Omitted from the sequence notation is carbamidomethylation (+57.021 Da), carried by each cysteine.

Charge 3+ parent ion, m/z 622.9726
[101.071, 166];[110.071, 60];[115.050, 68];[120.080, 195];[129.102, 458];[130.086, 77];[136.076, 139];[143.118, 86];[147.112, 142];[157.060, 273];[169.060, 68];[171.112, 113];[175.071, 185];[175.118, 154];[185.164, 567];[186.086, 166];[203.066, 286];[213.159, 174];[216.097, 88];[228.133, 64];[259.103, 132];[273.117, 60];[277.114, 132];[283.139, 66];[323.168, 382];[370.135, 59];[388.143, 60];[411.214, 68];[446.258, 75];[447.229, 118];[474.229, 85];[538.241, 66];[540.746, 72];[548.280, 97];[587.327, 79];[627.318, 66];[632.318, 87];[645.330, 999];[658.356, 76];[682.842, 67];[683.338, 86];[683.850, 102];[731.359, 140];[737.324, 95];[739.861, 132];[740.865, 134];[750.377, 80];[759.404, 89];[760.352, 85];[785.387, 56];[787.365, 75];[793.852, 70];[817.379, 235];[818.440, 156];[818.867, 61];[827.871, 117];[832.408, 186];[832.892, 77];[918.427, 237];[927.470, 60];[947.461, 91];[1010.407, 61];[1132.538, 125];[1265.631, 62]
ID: VIKDFM[+15.9949]AQTGDPTNTGR (prob. 0.99)
Modified residues: oxidation on M6
Theoretical neutral mass: 1865.8942 Da
Precursor mass error: +1.0 ppm
Bonds covered: 10 of 16
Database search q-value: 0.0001
Protein match: peptidylprolyl isomerase (AXG93_2931s1260, A0A176VWV3)
Residues: 196-212
Assigned peaks: 101.07 (Imm-Q), 120.08 (Imm-F), 175.12 (y1), 185.16 (a2), 213.16 (b2), 216.10 (TN internal), 273.12 (NTG internal), 323.17 (y6^2), 411.21 (b7^2), 447.23 (y4), 548.28 (y5), 627.32 (y6-H2O), 645.33 (y6), 750.38 (b6), 760.35 (y7), 817.38 (y8), 818.87 (y15-H2O^2), 827.87 (y15^2), 918.43 (y9)

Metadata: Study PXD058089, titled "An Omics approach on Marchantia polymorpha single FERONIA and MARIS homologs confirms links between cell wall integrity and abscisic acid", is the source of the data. Taxonomy: Marchantia polymorpha. Sample details: run type: fraction series; material: thallus with rhizoids; pooled conditions: Tak-1, Tak-2, Mpfer-1, Mpmri-1; extract: strong cation exchange fractionation; fraction: SCX fraction 7. Digested with trypsin. Tandem mass spectra were obtained on Q Exactive Plus by means of HCD fragmentation.